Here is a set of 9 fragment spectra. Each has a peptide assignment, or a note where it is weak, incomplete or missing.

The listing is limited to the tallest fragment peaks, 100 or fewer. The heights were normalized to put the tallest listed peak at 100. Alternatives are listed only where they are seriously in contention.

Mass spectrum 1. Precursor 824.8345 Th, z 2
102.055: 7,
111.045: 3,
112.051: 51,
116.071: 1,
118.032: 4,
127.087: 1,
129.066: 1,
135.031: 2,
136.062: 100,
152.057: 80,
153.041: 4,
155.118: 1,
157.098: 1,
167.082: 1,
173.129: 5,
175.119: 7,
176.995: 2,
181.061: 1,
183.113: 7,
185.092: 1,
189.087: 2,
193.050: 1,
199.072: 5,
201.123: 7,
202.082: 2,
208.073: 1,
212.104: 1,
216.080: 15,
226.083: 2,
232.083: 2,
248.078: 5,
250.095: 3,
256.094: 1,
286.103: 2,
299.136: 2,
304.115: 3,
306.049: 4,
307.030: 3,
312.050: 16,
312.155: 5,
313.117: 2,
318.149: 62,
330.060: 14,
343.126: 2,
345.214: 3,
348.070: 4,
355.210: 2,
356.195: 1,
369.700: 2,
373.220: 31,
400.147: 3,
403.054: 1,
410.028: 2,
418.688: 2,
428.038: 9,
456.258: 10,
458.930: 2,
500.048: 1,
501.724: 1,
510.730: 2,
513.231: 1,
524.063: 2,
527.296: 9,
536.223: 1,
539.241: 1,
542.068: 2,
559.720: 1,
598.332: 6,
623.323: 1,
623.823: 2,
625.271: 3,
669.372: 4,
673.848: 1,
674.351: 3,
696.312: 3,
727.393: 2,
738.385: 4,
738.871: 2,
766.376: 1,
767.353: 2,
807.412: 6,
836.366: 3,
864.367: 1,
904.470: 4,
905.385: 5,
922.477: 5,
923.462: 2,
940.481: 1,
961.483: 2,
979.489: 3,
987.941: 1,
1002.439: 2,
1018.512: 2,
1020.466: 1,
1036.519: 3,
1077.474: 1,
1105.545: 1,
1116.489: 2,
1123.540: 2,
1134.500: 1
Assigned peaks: imm. E = 102.055 | a2 = 173.129 | y1 = 175.119 | b2-H2O = 183.113 | b2 = 201.123 | b3-H2O = 312.155 | y3-H2O = 355.210 | y3-NH3 = 356.195 | y3 = 373.220 | y8-H3PO4++ = 418.688 | y4-H3PO4 = 456.258 | y10-H3PO4++ = 510.730 | b6-H2O = 513.231 | y5-H3PO4 = 527.296 | y4-H2O = 536.223 | y11-H3PO4++ = 539.241 | y10++ = 559.720 | y6-H3PO4 = 598.332 | y5 = 625.271 | y7-H3PO4 = 669.372 | y6 = 696.312 | y7 = 767.353 | y8-H3PO4 = 836.366 | y10-H3PO4 = 1020.466 | y11-H3PO4 = 1077.474 | y12-H3PO4 = 1134.500
Putative IDs:
  LSESGGPSS(+79.97)AAAT(+79.97)PTR (prob. 85%)
  LSESGGPS(+79.97)SAAAT(+79.97)PTR (prob. 10%)
The site of the modification is ambiguous.
Protein's organism: Neurospora crassa

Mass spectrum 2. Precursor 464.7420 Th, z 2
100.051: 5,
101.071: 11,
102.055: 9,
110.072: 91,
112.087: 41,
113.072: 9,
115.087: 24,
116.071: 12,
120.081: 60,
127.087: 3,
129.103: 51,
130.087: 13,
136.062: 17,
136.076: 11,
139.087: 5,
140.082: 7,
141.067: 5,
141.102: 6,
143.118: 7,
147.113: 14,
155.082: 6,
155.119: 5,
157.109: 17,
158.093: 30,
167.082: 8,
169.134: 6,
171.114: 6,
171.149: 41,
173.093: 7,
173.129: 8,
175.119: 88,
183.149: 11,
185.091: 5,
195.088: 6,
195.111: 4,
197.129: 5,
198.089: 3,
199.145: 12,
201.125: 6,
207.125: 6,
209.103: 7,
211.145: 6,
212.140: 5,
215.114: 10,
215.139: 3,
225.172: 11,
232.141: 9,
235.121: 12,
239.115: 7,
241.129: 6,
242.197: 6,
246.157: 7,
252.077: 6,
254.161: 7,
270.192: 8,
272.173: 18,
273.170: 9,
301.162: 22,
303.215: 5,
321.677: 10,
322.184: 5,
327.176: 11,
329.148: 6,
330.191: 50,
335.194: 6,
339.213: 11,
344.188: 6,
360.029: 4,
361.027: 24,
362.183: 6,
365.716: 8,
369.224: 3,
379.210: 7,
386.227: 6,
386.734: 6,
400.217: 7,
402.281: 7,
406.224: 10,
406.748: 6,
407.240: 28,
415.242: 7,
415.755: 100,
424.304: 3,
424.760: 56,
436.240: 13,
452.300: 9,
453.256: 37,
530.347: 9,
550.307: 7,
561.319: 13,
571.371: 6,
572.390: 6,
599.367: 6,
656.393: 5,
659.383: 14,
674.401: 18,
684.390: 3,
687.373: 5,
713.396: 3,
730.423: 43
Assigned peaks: imm. R-NH3 = 112.087 | imm. F = 120.081 | y1-H2O = 157.109 | y1-NH3 = 158.093 | y1 = 175.119 | y2-NH3 = 215.114 | y2 = 232.141 | a2 = 242.197 | b2 = 270.192 | b3-H3PO4 = 339.213 | y3-NH3 = 362.183 | y3 = 379.210 | p-H3PO4++ = 415.755 | b4-H3PO4 = 452.300 | y5-H3PO4 = 561.319 | b5-H3PO4 = 599.367 | b6-H3PO4 = 656.393 | y6-H3PO4 = 674.401
Putative IDs:
  RLS(+79.97)IFGR (prob. 99%)
Protein's organism: Neurospora crassa

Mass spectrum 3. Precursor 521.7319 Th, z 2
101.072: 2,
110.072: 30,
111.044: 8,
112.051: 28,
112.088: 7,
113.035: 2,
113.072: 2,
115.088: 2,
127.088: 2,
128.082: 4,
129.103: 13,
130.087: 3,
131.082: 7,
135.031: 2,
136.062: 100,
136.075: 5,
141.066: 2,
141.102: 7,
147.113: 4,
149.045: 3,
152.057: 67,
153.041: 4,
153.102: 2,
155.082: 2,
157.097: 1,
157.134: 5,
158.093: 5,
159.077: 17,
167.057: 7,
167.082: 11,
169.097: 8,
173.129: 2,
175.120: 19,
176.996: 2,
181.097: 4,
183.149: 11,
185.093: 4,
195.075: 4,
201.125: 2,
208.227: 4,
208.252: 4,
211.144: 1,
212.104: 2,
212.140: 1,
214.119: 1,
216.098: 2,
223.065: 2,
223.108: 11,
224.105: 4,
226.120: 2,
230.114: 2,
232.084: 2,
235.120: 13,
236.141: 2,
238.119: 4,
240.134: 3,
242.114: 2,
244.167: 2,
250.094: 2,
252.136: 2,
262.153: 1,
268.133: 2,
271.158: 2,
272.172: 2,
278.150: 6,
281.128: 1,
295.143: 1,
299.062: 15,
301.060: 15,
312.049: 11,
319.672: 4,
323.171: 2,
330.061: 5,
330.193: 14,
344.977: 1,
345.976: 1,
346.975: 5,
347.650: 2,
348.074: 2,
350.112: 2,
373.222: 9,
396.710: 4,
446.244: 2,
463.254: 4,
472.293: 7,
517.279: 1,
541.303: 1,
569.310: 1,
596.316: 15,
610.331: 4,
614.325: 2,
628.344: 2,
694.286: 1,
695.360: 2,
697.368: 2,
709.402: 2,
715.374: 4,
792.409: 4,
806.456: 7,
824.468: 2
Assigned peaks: imm. R-NH3 = 112.088 | a2 = 131.082 | b2-H2O = 141.066 | y1-NH3 = 158.093 | b2 = 159.077 | y1 = 175.120 | b3-H2O = 212.104 | b3 = 230.114 | y5-H3PO4++ = 271.158 | y4 = 472.293 | y5-H3PO4 = 541.303 | y6-H3PO4 = 628.344 | y7-H3PO4 = 715.374
Putative IDs:
  TGASSS(+79.97)PSLR (prob. 75%)
  TGASS(+79.97)SPSLR (prob. 5%)
  TGAS(+79.97)SSPSLR (prob. 5%)
The site of the modification is ambiguous.
Protein's organism: Neurospora crassa

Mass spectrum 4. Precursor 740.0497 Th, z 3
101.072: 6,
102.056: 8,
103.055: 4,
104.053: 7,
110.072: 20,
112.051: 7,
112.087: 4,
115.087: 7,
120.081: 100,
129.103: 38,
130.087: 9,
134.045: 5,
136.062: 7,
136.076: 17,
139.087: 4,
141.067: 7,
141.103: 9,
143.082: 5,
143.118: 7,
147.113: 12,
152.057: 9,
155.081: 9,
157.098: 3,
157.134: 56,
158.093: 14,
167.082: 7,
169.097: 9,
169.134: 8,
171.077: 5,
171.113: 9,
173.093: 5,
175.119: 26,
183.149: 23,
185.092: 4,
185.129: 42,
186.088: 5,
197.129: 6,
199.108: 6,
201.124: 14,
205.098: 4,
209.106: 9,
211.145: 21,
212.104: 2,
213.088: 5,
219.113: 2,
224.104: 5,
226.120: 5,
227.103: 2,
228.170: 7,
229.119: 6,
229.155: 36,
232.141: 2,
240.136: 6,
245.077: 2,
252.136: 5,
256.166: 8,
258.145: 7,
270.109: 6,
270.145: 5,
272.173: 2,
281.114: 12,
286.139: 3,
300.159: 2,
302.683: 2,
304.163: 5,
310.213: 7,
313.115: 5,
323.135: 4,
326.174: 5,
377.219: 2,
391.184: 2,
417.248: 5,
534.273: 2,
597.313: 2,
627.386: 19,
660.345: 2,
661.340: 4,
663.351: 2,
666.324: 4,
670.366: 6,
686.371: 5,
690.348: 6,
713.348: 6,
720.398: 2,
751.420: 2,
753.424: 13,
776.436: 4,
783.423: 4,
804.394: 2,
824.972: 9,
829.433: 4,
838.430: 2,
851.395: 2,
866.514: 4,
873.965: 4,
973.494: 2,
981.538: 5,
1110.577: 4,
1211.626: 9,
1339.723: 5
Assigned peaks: imm. E = 102.056 | imm. R-NH3 = 112.087 | a2 = 157.134 | y1-NH3 = 158.093 | y1 = 175.119 | b2 = 185.129 | a3 = 228.170 | b3 = 256.166 | int(DIG) = 286.139 | y2 = 304.163 | int(PIV) = 310.213 | int(DPI) = 326.174 | y7-H3PO4++ = 377.219 | y3 = 417.248 | y5 = 627.386 | y12-H3PO4++ = 670.366 | y7-H3PO4 = 753.424 | y14-H3PO4++ = 776.436 | y15-H3PO4++ = 824.972 | y7 = 851.395 | y8-H3PO4 = 866.514 | y15++ = 873.965 | y17-NH3++ = 973.494 | y9-H3PO4 = 981.538 | y10-H3PO4 = 1110.577 | y11-H3PO4 = 1211.626 | y12-H3PO4 = 1339.723
Putative IDs:
  ALATDPIVKTEDIGS(+79.97)PLLER (prob. 99%)
Protein's organism: Neurospora crassa

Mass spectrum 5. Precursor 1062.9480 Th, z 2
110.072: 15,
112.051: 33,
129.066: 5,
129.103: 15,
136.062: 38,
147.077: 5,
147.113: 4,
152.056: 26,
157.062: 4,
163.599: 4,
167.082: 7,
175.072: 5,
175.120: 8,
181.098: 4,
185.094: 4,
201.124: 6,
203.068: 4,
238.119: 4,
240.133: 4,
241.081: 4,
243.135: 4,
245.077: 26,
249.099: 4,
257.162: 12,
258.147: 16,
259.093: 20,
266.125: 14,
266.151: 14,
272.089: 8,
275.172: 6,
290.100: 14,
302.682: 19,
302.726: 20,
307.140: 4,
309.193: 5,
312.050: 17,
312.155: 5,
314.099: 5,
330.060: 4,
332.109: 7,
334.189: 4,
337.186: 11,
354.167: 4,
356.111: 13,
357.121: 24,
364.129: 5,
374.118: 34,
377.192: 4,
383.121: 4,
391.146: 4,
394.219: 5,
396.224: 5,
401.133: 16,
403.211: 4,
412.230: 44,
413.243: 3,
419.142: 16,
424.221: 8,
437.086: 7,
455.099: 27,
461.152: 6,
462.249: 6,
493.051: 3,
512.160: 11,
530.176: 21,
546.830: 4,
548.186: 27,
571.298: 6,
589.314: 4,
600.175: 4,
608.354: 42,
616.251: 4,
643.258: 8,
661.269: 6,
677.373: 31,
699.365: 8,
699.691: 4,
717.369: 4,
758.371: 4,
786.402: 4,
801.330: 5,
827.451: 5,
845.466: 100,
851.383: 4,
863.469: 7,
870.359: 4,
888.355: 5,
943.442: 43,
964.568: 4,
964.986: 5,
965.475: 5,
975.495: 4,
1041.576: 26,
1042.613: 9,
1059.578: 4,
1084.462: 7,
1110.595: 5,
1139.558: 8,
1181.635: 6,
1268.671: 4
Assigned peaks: imm. H = 110.072 | y1-H2O = 129.103 | a2 = 147.077 | y1 = 147.113 | b2-H2O = 157.062 | b2 = 175.072 | int(LS) = 201.124 | int(SD) = 203.068 | int(EE-H2O) = 241.081 | int(EL) = 243.135 | int(DE) = 245.077 | y2-H2O = 257.162 | y2-NH3 = 258.147 | int(EE) = 259.093 | int(HQ) = 266.125 | b3-H2O = 272.089 | y2 = 275.172 | b3 = 290.100 | int(SDE-H2O) = 314.099 | int(SDE) = 332.109 | int(PVH) = 334.189 | int(DEE-H2O) = 356.111 | int(S(+79.97)PV) = 364.129 | int(DEE) = 374.118 | a4 = 391.146 | y3-H2O = 394.219 | b4-H2O = 401.133 | y3 = 412.230 | b4 = 419.142 | int(SDEE) = 461.152 | int(PVHQ) = 462.249 | b5-H2O = 530.176 | b5 = 548.186 | y5 = 608.354 | b6-H2O = 643.258 | b6 = 661.269 | y6-H3PO4 = 677.373 | b8-H2O = 801.330 | y8-H3PO4 = 845.466 | b9-H3PO4 = 888.355 | y8 = 943.442 | y10 = 1139.558
Putative IDs:
  SSDEELSAS(+79.97)PVPAS(+79.97)PVHQK (prob. 65%)
  SSDEELS(+79.97)ASPVPAS(+79.97)PVHQK (prob. 35%)
The site of the modification is ambiguous.
Protein's organism: Neurospora crassa

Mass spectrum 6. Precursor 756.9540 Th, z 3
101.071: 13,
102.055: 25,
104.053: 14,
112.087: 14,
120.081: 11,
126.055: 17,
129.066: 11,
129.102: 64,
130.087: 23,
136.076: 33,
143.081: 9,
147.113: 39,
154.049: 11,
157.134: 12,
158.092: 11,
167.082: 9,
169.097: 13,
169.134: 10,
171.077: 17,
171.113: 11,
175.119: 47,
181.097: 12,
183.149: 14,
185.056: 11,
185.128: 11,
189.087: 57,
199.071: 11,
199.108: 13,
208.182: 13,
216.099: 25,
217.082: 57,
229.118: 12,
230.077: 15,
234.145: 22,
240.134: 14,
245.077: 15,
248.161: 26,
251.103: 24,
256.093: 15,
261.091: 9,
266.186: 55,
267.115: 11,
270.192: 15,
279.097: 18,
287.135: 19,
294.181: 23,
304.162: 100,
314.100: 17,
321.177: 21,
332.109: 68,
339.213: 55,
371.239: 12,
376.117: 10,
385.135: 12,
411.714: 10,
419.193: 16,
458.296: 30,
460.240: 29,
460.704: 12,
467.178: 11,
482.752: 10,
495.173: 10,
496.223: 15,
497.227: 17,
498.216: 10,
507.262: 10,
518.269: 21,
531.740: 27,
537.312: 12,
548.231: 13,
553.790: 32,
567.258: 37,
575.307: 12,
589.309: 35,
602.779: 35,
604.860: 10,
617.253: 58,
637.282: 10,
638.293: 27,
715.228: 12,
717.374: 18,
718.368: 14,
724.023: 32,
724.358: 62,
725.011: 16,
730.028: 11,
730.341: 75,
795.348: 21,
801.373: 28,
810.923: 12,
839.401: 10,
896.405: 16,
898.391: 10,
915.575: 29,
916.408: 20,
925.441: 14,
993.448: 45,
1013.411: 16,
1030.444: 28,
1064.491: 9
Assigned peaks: imm. E = 102.055 | imm. M = 104.053 | imm. R-NH3 = 112.087 | imm. Y = 136.076 | y1-NH3 = 158.092 | y1 = 175.119 | a2 = 189.087 | b2-H2O = 199.071 | b2 = 217.082 | y2-NH3 = 287.135 | y2 = 304.162 | b3-H2O = 314.100 | b3 = 332.109 | int(MED) = 376.117 | y3 = 419.193 | a4 = 467.178 | b4 = 495.173 | y4 = 548.231 | y5-H3PO4 = 617.253 | y5 = 715.228 | y6-H3PO4 = 730.341 | y7-H3PO4 = 801.373 | y9-H3PO4 = 1030.444
Putative IDs:
  SEDYMEDSALDNALS(+79.97)EDER (prob. 99%)
Protein's organism: Neurospora crassa

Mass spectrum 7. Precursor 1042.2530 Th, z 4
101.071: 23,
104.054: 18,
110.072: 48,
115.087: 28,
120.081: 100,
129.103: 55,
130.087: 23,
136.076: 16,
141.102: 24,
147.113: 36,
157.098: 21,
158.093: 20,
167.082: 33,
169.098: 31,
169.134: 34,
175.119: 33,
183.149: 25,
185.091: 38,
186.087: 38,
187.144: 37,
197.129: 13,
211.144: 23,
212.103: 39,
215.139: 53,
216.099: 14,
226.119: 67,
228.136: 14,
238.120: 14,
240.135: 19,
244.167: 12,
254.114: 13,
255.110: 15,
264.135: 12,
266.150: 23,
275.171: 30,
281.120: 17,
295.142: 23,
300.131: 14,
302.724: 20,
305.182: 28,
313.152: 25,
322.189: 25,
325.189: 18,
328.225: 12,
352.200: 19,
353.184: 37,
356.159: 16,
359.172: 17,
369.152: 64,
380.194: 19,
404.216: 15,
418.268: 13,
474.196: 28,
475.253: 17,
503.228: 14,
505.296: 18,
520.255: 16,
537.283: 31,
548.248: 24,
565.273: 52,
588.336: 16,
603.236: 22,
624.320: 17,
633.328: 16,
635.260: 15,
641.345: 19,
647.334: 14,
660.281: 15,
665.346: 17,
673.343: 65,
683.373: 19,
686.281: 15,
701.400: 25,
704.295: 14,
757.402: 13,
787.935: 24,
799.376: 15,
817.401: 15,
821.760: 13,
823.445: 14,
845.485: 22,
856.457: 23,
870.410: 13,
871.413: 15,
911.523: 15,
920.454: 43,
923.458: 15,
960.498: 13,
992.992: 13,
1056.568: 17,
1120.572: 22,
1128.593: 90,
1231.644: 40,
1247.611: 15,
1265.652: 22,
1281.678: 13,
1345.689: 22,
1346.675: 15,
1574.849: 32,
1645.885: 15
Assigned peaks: imm. Q = 101.071 | imm. M = 104.054 | imm. F = 120.081 | y1-H2O = 129.103 | y1-NH3 = 130.087 | y1 = 147.113 | a2 = 187.144 | b2-H2O = 197.129 | b2 = 215.139 | int(PAP) = 266.150 | y3 = 275.171 | int(SQP-H2O) = 295.142 | int(NQG) = 300.131 | int(SQP) = 313.152 | int(PLN) = 325.189 | b3 = 328.225 | int(PSPA) = 353.184 | y4 = 404.216 | y5 = 475.253 | y6 = 588.336 | y13-CH4SO++ = 641.345 | int(PS(+79.97)PLNA) = 660.281 | y13++ = 673.343 | b7-H2O = 683.373 | y15++ = 757.402 | y9-CH4SO = 856.457 | b9 = 911.523 | y9 = 920.454 | y11-CH4SO = 1056.568 | y11 = 1120.572 | y13-CH4SO = 1281.678 | y13 = 1345.689
Putative IDs:
  TLITGSQPLPS(+79.97)PLNASFNQGSMFPSPAPQSLGQM(+15.99)LAEGAK (prob. 70%)
  TLITGSQPLPSPLNASFNQGSMFPS(+79.97)PAPQSLGQM(+15.99)LAEGAK (prob. 5%)
The site of the modification is ambiguous.

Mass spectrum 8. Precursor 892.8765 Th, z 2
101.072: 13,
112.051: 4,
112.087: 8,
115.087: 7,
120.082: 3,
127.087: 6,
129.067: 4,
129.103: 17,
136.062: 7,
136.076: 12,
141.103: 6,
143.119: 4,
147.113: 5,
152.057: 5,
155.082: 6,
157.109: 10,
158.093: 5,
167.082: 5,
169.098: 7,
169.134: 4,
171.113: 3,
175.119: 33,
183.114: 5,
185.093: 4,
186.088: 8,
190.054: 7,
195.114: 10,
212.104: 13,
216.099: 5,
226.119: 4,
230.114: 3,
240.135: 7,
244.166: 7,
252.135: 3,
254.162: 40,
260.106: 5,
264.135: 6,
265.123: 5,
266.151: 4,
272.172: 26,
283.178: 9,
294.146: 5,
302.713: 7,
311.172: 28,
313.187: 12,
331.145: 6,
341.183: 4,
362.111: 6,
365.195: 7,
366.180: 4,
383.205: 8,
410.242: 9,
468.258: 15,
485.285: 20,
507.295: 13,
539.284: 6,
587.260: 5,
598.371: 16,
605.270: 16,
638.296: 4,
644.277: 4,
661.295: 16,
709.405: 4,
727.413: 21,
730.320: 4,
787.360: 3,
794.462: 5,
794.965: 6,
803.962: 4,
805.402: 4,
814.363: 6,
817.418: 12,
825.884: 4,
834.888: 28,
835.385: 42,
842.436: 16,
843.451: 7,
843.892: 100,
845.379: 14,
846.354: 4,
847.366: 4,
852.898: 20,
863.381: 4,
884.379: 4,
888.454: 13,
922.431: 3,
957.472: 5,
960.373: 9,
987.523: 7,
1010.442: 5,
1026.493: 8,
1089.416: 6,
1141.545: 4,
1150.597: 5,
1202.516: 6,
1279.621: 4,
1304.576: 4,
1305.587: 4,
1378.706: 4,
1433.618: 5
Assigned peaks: imm. R-NH3 = 112.087 | imm. Y = 136.076 | y1-H2O = 157.109 | y1-NH3 = 158.093 | y1 = 175.119 | int(PGG) = 212.104 | b2 = 254.162 | int(PGGV) = 311.172 | b3-H2O = 365.195 | b3-NH3 = 366.180 | b3 = 383.205 | y5-NH3 = 468.258 | y5 = 485.285 | y6 = 598.371 | b5-NH3 = 644.277 | b5 = 661.295 | y7-H2O = 709.405 | y7 = 727.413 | b6-H3PO4 = 730.320 | y8 = 842.436 | p-H3PO4++ = 843.892 | p-NH3++ = 884.379 | y9 = 957.472 | b8-H3PO4 = 960.373 | y10-H3PO4 = 1026.493 | b9-H3PO4 = 1089.416 | y12-H3PO4 = 1304.576 | y12-H3PO4 13C = 1305.587 | y13-H3PO4 = 1433.618
Putative IDs:
  RPEYDS(+79.97)DDELPGGVR (prob. 99%)
Protein's organism: Neurospora crassa

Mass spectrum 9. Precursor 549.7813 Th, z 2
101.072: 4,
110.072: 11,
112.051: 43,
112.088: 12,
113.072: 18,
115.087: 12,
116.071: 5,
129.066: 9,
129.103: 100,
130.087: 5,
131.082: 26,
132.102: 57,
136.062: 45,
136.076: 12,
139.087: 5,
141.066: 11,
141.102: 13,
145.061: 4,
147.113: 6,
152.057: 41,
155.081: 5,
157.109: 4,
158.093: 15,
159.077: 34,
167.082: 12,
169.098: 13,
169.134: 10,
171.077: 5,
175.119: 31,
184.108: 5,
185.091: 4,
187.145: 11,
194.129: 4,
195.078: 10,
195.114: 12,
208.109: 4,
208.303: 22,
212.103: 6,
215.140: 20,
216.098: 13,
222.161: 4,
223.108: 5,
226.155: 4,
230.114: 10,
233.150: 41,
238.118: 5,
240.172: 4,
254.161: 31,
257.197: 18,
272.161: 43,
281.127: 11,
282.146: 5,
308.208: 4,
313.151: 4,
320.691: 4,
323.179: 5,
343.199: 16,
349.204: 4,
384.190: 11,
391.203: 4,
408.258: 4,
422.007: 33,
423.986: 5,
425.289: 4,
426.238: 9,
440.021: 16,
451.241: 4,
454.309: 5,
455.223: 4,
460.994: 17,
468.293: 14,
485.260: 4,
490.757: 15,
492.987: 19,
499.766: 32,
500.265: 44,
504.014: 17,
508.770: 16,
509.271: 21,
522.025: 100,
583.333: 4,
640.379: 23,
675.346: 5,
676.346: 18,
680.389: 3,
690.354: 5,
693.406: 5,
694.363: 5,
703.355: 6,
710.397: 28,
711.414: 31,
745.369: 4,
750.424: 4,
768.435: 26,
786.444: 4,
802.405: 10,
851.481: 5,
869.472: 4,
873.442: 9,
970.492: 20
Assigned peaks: a1 = 101.072 | imm. R-NH3 = 112.088 | y1-H2O = 157.109 | y1-NH3 = 158.093 | y1 = 175.119 | b2-H2O = 208.109 | b3 = 313.151 | b4 = 384.190 | y9 = 873.442 | y10 = 970.492
Putative IDs:
  QPSAPTPTSGR (prob. 90%)
Protein's organism: Neurospora crassa

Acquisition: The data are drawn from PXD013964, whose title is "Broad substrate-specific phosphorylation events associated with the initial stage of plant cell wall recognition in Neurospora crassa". Sample species: Neurospora crassa. Proteins were cut into peptides with trypsin. MS instrument: Q Exactive.